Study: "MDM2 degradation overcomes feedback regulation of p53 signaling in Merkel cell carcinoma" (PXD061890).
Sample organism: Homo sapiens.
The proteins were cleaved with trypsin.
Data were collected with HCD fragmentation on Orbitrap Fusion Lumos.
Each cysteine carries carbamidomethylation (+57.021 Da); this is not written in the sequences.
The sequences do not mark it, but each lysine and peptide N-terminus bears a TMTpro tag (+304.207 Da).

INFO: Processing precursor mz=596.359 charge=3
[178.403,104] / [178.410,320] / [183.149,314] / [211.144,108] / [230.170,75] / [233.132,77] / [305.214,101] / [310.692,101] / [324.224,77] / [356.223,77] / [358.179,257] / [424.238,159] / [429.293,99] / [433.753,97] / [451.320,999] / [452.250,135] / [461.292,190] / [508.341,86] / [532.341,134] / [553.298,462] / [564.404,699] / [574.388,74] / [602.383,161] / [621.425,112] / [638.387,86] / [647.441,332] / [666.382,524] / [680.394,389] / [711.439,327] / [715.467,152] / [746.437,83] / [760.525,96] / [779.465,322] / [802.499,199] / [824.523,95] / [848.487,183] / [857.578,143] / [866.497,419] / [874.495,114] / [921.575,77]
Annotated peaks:
183.15  internal-PL-CO
211.14  internal-PL
305.21  intact tag
324.22  y3-CH4SO^2
356.22  y3^2
358.18  internal-PLM[+15.9949]
429.29  y5-CH4SO^2
451.32  y1
452.25  b1
461.29  y5^2
553.30  b2
564.40  y2
602.38  b3-CH4SO
638.39  a3
647.44  y3-CH4SO
666.38  b3
711.44  y3
715.47  b4-CH4SO
760.53  y4-CH4SO
779.47  b4
802.50  b5-CH4SO
824.52  y4
848.49  b5-H2O
857.58  y5-CH4SO
866.50  b5
921.58  y5
Ranked matches:
1. M[+15.9949]TLISPLM[+15.9949]LK	very high
Theoretical neutral mass: 1786.0593 Da | Share of listed intensity explained: 78% | Backbone bonds with an ion: 9 of 9 | Protein match: Lysine-specific demethylase 4A (KDM4A, O75164) | Position in protein: 242-251 | Taxon: Homo sapiens | Neutral mass: 1786.055 Da